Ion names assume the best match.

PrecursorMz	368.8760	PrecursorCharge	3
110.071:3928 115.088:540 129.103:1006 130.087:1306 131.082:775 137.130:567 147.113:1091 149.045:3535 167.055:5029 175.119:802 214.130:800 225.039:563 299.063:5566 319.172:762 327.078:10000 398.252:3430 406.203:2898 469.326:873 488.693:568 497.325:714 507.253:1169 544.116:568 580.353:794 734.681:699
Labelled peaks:
175.119 y1
214.130 b2
319.172 y3
398.252 b4
406.203 y4
469.326 a5
497.325 b5
507.253 y5
580.353 b6-H2O
Putative peptide: GRLAVTTSGSR (0.99)
PTMs: none; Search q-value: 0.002; Source protein: Prothrombin (F2, P00735); Residues the ladder does not order: G1-R2, L3-A4, G9-S10

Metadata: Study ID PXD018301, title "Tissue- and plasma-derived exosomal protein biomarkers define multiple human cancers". Species listed for the study: Homo sapiens and Mus musculus. The study profiles the proteome of exosomes and exomeres from cancer cell lines, tissue explants, plasma and other bodily fluids to find pan-exosome markers and cancer-specific exosomal protein biomarkers. Recorded for this sample: material: exosomes from cell culture supernatant; extract: sequential ultracentrifugation, tryptic digest. The digest was prepared with trypsin. These are HCD spectra.